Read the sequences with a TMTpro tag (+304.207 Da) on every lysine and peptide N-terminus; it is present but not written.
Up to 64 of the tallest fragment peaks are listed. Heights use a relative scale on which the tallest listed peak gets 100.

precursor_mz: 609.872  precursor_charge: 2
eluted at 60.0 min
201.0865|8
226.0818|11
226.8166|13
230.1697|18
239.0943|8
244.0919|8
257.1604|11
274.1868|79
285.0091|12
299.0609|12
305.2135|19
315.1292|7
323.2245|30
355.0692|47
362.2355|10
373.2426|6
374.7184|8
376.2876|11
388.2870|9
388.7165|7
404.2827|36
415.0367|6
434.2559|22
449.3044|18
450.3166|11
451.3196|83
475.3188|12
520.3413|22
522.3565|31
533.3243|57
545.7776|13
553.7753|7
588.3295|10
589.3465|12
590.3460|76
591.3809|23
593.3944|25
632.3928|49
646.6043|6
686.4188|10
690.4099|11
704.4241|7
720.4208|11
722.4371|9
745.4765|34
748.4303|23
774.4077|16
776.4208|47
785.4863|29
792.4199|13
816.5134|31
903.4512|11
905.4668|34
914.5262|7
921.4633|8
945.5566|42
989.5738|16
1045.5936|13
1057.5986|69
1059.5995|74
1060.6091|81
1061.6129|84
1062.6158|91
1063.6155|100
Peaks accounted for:
| m/z | ion |
|---|---|
| 274.1868 | y2 +VR |
| 686.4188 | y6 |
| 785.4863 | y7 +V |
| 434.2559 | b1 +E |
| 533.3243 | b2 +V |
| 632.3928 | b3 +V |
| 745.4765 | b4 +L |
| 816.5134 | b5 +A |
| 945.5566 | b6 +E |
| 257.1604 | y2-NH3 |
| 305.2135 | intact tag |
Sequence: EVVLAEVR
Chance of being right: 0.99
Other contenders: -
Monoisotopic mass: 1217.7304 Da | Precursor neutral mass: 1217.729 Da | Stretches of unproven order: V7-R8

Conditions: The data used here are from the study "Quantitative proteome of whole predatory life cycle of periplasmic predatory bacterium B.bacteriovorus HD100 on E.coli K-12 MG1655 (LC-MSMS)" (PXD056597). Species sampled: Bdellovibrio bacteriovorus HD100. Sample details: strain: HD100 and K-12 MG1655; material: cell pellet; genotype: wild type; medium: Ca/HEPES buffer. Digestion was done with trypsin. The experiment used Orbitrap Fusion Lumos as its mass spectrometer.